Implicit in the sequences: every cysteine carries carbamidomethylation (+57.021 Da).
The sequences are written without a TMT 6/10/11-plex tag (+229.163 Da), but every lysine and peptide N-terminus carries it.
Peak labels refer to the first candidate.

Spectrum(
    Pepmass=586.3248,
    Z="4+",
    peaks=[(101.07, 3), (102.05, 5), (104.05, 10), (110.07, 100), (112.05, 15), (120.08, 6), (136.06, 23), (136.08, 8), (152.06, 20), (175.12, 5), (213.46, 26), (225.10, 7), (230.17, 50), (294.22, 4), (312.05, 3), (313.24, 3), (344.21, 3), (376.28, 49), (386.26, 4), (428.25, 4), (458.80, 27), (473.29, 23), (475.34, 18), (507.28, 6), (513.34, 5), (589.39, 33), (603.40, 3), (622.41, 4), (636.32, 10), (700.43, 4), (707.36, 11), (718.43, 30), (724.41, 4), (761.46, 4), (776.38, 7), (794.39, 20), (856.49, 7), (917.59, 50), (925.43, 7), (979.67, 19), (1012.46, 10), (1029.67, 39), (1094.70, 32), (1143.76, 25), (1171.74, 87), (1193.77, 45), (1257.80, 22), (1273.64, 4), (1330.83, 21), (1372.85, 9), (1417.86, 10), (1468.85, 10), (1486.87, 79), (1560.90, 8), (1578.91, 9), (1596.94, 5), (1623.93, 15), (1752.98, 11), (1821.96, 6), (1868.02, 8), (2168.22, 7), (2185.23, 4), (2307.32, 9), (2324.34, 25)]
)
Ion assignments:
- y1 +K, 376.28
- y2 +V, 475.34
- y3 +F, 622.41
- y4 +K, 979.67
- y5 +D, 1094.70
- y6 +V, 1193.77
- y7 +H, 1330.83
- y8 +S, 1417.86
- y8^3, 473.29
- b1 +N, 344.21
- b2 +Y, 507.28
- b3 +E, 636.32
- b4 +A, 707.36
- b5 +S, 794.39
- b6 +M, 925.43
- b7 +S, 1012.46
- y8-H2O^2, 700.43
- b5-H2O, 776.38
- imm(E), 102.05
- imm(M), 104.05
- imm(H), 110.07
- imm(F), 120.08
- imm(Y), 136.08
- intact tag, 230.17
Leading candidate: NYEASMSHVDKFVK
Probability correct: 0.99
Modifications: only the fixed ones | Molecular formula: C97[13C]12H171N22[15N]3O29S | Calculated monoisotopic mass: 2341.2709 Da | Error: -0.3 ppm | Share of listed intensity explained: 42% | Taxon: Homo sapiens | Precursor neutral mass: 2341.270 Da | Stretches of unproven order: none

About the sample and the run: This sample is of Homo sapiens origin. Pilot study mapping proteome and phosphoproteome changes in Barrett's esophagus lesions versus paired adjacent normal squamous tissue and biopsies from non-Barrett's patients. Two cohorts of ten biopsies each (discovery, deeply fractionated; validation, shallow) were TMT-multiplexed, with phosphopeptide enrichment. Experimental condition: material: esophageal biopsy; multiplexed: Barrett's esophagus, paired adjacent normal and non-Barrett's control biopsies. Protease for the digest: trypsin. Which instrument? Q Exactive HF-X. Fragments with a clear isotope pattern were recalculated as singly charged ions.